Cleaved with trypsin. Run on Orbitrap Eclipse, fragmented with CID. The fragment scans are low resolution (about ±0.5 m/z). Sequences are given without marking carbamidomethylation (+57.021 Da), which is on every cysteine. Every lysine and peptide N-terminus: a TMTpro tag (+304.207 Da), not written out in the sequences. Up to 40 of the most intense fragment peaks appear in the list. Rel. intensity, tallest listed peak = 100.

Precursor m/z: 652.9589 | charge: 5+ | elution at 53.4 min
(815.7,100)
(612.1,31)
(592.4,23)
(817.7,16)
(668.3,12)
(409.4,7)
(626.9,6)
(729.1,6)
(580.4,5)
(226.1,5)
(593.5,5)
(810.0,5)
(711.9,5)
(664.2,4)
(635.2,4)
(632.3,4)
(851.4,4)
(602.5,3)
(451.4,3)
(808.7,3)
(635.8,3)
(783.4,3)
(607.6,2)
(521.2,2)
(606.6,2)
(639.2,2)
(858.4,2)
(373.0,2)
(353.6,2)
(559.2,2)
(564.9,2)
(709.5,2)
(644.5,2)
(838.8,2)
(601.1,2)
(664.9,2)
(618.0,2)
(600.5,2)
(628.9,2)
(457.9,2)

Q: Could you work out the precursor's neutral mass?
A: From (m/z − 1.00728) × 5 we get 3259.758 Da.

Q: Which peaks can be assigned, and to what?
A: 451.4 (y1+), 521.2 (b2+), 580.4 (y2+), 592.4 (b3+), 593.5 (b3+ iso1), 729.1 (y7++), 815.7 (y13+++), 817.7 (b5+)

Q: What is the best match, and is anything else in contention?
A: TDAPQPDVKDEEGKEEEK
P(correct): 99%

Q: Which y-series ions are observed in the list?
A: y1, y2, y7 and y13.

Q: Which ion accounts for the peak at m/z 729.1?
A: The signal at m/z 729.1 corresponds to y7++, namely the last 7 residues (EGKEEEK), charge 2+.

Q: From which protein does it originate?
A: Calnexin (Canx, P35564), residues 518 to 535.